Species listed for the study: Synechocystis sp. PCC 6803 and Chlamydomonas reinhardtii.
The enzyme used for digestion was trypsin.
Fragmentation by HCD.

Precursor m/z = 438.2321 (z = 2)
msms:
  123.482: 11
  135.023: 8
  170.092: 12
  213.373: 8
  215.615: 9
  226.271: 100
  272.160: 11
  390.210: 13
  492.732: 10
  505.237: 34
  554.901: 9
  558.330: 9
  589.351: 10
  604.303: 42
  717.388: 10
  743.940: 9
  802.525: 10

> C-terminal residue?
That is arginine (R).

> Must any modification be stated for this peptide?
No, nothing to report.

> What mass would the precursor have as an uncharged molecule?
The expression (m/z − 1.00728) × 2 evaluates to 874.450 Da.

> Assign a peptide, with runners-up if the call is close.
SAIVDASGR (near certain, 99%)

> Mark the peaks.
y4: 390.210
y5: 505.237
y6: 604.303
y7: 717.388
b3: 272.160

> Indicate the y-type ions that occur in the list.
y4, y5, y6 and y7.

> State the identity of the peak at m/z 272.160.
m/z 272.160, ion b3, the first 3 residues (SAI), charge 1+.

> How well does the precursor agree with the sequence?
The theoretical value, m/z 438.2327, yields a relative error of -1.4 ppm.

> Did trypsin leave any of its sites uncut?
No, none.